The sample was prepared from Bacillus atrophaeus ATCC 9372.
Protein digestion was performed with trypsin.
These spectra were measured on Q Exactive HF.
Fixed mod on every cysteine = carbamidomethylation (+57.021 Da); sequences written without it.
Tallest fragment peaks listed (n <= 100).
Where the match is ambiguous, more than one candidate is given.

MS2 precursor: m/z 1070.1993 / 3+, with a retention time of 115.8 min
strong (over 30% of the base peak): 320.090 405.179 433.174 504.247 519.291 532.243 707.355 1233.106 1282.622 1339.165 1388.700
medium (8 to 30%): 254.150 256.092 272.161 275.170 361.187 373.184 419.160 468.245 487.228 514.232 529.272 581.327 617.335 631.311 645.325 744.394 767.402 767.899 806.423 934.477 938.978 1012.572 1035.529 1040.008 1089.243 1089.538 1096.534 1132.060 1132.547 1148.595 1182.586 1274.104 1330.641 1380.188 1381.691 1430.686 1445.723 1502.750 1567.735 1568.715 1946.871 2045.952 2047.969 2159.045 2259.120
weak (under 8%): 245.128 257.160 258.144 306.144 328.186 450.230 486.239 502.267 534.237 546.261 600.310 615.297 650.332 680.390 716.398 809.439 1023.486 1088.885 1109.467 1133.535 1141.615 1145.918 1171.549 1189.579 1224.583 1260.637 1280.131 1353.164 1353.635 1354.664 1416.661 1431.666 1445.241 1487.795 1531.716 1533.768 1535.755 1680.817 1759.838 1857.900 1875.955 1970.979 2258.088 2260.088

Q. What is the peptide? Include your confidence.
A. {"GM(ox)DIVIVTTANSDEEARELLTQVGMPFQK": "confident, 99%"}

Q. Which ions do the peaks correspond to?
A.
m/z 275.170: y2 +QK
m/z 519.291: y4 +PF
m/z 650.332: y5 +M
m/z 707.355: y6 +G
m/z 806.423: y7 +V
m/z 934.477: y8 +Q
m/z 1035.529: y9 +T
m/z 1148.595: y10 +L
m/z 809.439: y14²⁺
m/z 1875.955: y16 +EE
m/z 1096.534: y19²⁺ +NSD
m/z 1132.060: y20²⁺ +A
m/z 1182.586: y21²⁺ +T
m/z 1233.106: y22²⁺ +T
m/z 1282.622: y23²⁺ +V
m/z 1339.165: y24²⁺ +I
m/z 1388.700: y25²⁺ +V
m/z 1445.241: y26²⁺ +I
m/z 1502.750: y27²⁺ +D
m/z 320.090: b3 +GM(ox)D
m/z 433.174: b4 +I
m/z 532.243: b5 +V
m/z 645.325: b6 +I
m/z 744.394: b7 +V
m/z 1280.131: b24²⁺
m/z 1531.716: b28²⁺
m/z 257.160: y2-H2O
m/z 258.144: y2-NH3
m/z 502.267: y4-NH3
m/z 1224.583: y22-NH3²⁺
m/z 1274.104: y23-NH3²⁺
m/z 1330.641: y24-NH3²⁺
m/z 1380.188: y25-NH3²⁺
m/z 256.092: b3-CH4SO
m/z 468.245: b5-CH4SO
m/z 514.232: b5-H2O
m/z 581.327: b6-CH4SO
m/z 2258.088: b21-NH3
m/z 405.179: a4
m/z 504.247: a5
m/z 617.335: a6
m/z 716.398: a7
m/z 245.128: internal-PF
m/z 328.186: internal-DIV
m/z 373.184: internal-PFQ

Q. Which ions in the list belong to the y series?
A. y2, y4, y5, y6, y7, y8, y9, y10, y14, y16, y19, y20, y21, y22, y23, y24, y25, y26 and y27.